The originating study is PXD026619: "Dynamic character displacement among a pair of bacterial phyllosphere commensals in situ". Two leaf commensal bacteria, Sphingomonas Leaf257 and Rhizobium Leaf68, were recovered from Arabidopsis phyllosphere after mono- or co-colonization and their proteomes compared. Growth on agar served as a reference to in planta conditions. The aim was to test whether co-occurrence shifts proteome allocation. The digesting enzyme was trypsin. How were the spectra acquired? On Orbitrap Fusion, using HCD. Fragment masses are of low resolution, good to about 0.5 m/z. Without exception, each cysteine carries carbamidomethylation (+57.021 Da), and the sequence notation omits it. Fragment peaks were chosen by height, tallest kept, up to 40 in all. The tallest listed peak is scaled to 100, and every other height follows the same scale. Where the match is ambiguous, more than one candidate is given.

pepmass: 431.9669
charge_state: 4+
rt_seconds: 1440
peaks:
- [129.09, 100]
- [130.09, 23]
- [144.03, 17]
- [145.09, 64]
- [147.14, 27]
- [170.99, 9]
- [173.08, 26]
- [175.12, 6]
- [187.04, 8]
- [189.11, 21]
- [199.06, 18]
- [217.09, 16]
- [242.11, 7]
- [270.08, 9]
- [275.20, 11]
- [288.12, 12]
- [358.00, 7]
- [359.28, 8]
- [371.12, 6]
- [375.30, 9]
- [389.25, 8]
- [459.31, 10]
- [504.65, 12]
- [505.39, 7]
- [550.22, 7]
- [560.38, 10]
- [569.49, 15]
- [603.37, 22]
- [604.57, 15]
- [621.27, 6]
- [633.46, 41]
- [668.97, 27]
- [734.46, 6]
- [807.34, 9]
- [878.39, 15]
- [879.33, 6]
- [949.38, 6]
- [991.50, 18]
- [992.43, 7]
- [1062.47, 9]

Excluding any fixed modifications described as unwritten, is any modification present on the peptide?
No, none to report.

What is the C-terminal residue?
K, lysine.

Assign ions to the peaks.
129.09 y1-H2O; 145.09 a2; 147.14 y1; 173.08 b2; 270.08 b3-H2O; 275.20 y2; 288.12 b3; 359.28 b8++; 371.12 b4-H2O; 389.25 b4; 459.31 y4; 504.65 y8++; 569.49 y9++; 633.46 y11++; 668.97 y12++; 991.50 y8-NH3; 992.43 y8-NH3 M+1

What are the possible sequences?
TADTAGAEDRYDALKK, 0.99

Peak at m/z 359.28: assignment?
The peak at m/z 359.28 is assigned to b8++, which represents the first 8 residues (TADTAGAE), charge 2+.

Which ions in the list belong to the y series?
y1, y2, y4, y8, y9, y11 and y12.

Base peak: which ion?
mz=129.09; ion=y1-H2O; description=the last residue (K), charge 1+ after loss of water

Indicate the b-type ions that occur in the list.
b2, b3, b4 and b8.